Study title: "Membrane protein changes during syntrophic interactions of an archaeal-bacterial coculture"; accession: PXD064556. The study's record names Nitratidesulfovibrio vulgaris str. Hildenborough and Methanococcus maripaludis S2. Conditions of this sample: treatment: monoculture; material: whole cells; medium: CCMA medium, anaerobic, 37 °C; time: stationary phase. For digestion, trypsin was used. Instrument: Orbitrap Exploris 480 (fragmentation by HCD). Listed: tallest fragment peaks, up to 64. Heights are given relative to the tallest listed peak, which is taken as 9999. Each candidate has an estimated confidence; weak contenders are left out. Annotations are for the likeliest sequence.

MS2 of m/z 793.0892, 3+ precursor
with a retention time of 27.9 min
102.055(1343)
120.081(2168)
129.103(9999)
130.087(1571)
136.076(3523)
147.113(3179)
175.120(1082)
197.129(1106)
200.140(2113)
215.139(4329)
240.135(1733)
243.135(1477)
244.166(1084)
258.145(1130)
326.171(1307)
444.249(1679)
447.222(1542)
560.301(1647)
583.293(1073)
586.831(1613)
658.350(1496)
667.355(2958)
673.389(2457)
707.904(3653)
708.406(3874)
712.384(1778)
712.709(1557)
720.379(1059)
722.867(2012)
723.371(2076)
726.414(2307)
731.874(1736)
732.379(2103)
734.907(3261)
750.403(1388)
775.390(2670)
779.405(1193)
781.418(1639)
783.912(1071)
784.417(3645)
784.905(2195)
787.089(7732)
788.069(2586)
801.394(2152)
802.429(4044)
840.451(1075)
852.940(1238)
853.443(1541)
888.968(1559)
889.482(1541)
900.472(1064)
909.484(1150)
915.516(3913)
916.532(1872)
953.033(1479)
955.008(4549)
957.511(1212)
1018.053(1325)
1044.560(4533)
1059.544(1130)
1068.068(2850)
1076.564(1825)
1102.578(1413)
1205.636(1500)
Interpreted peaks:
y1: 147.113
y4: 447.222
y5: 560.301
y6: 673.389
y7: 802.429
y8: 915.516
y9: 1044.560
y10++: 586.831
y15++: 888.968
y18++: 1068.068
b2: 243.135
b9: 1076.564
b11++: 667.355
b12++: 731.874
b14++: 852.940
b15++: 909.484
y1-H2O: 129.103
y1-NH3: 130.087
y2-H2O: 258.145
y7-H2O: 784.417
b3-H2O: 326.171
b6-NH3: 712.384
b7-H2O: 840.451
b9-NH3: 1059.544
b11-H2O++: 658.350
b12-H2O++: 722.867
b15-H2O++: 900.472
b16-NH3++: 957.511
a1: 102.055
a2: 215.139
parent-H2O+++: 787.089
F immonium: 120.081
b12-H2O++ isotope: 723.371
b12++ isotope: 732.379
b14++ isotope: 853.443
Likeliest peptide: ELTEKKEAFEKELEILNGEK, probability 99%
Precursor mass error: +1.4 ppm; Explained intensity: 60%; Bond coverage: 11 of 19; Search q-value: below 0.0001; Protein: Chromosome partition protein Smc (smc1, Q6LXF4); Position in protein: 904-923; Observed mass: 2376.246 Da; Residues whose order the peaks leave open: E1-L2, T3-K5, K6-F9, N17-E19